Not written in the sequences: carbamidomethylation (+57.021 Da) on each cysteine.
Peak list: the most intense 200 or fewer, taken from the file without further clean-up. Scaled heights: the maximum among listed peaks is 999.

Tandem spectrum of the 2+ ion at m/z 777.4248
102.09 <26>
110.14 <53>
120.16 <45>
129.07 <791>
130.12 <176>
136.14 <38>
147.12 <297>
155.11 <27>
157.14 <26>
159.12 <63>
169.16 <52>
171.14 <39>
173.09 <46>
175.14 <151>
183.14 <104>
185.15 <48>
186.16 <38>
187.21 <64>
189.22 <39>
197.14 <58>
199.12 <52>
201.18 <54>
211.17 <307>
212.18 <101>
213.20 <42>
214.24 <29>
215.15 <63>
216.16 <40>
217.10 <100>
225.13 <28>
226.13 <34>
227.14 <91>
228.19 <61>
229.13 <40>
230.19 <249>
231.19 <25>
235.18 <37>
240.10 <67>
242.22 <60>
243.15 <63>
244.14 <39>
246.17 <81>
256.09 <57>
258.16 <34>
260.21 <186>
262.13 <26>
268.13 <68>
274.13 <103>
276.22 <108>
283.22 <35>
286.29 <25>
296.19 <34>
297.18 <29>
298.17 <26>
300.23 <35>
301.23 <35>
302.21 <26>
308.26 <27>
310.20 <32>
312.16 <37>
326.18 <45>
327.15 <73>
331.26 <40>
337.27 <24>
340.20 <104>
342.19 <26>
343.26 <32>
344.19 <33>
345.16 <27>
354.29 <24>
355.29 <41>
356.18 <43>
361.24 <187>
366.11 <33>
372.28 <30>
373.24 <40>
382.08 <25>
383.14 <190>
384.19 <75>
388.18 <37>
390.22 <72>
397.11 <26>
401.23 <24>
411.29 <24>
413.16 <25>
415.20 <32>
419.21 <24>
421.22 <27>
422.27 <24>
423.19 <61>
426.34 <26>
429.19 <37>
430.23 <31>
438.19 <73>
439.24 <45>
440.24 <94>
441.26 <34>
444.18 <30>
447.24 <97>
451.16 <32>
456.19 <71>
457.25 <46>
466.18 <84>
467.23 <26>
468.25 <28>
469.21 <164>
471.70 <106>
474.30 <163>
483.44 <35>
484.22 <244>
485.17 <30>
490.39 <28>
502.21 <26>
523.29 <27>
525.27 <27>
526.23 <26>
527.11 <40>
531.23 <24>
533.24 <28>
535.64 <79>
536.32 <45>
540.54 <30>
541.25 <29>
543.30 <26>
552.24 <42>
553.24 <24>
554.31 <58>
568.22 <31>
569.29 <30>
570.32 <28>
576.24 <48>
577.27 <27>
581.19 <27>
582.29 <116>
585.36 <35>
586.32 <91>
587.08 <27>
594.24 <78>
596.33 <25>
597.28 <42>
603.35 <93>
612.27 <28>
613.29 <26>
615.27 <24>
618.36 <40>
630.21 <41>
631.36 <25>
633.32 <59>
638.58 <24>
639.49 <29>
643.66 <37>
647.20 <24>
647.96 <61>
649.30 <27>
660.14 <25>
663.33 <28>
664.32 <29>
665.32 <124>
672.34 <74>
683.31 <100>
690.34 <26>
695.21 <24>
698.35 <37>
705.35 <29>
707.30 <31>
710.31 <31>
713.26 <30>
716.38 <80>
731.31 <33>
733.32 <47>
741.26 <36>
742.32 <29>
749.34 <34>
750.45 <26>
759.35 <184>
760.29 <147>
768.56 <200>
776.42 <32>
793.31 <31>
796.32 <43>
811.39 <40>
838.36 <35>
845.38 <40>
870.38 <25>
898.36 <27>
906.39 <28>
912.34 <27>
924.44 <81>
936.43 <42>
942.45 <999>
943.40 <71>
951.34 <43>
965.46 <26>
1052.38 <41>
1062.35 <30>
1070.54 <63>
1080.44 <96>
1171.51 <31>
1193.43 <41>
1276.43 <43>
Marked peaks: y1 (147.12), y2 (260.21), y3 (361.24), y4 (474.30), y5 (603.35), y6 (716.38), y8 (942.45), y8++ (471.70), b2 (211.17), b3 (268.13), b4 (383.14), b5 (484.22), b6 (612.27), b8 (838.36), b10 (1080.44), y1-H2O (129.07), y3-H2O (343.26), y5-H2O (585.36), y8-H2O (924.44), b5-H2O (466.18), b6-H2O (594.24), a2 (183.14), a3 (240.10), y5-NH3 or y10++ (586.32), p-H2O++ (768.56), b5-H2O M+1 (467.23), b5 M+1 (485.17), y8 M+1 (943.40)
Peptide candidates:
* VE[-18.0106]GDTKPELELTLK, 0.80
* VEGD[-18.0106]TKPELELTLK, 0.05
Precursor neutral mass: 1552.835 Da

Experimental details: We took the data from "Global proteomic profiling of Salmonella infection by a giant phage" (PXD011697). Sample source (organism): Salmonella phage SPN3US. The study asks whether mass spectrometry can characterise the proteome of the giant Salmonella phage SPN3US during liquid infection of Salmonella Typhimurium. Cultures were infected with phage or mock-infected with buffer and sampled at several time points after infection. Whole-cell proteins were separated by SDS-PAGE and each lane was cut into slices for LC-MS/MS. Sample conditions: material: cells; medium: M9CA medium with glucose. The sample was digested using trypsin. The peptides were measured on Orbitrap Fusion Lumos. MS2 resolution: low (0.5 m/z tolerance).